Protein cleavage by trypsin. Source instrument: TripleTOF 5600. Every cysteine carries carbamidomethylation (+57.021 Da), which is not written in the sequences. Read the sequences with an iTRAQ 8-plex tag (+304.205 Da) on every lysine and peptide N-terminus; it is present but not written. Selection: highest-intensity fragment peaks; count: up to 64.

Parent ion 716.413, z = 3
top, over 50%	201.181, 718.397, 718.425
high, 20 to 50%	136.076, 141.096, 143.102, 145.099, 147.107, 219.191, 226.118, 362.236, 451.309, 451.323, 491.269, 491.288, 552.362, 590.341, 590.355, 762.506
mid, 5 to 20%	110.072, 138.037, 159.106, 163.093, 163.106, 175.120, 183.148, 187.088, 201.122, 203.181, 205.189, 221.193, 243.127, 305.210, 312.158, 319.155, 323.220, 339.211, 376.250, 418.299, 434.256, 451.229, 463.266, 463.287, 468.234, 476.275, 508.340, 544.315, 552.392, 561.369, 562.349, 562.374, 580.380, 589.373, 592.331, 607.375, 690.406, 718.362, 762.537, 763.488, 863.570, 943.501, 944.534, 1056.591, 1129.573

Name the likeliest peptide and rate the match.
- GEVQPQLEVTPITK - 99%

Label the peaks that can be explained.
{"intact tag": 305.210, "b1": 362.236, "y1": 451.323, "a2": 463.287, "b2": 491.269, "y2": 552.362, "a3": 562.349, "b3": 590.341, "a4": 690.406, "b4": 718.397, "y4": 762.506, "b6": 943.501, "b7": 1056.591}

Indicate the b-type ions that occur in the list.
b1, b2, b3, b4, b6 and b7.

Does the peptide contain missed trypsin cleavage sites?
None.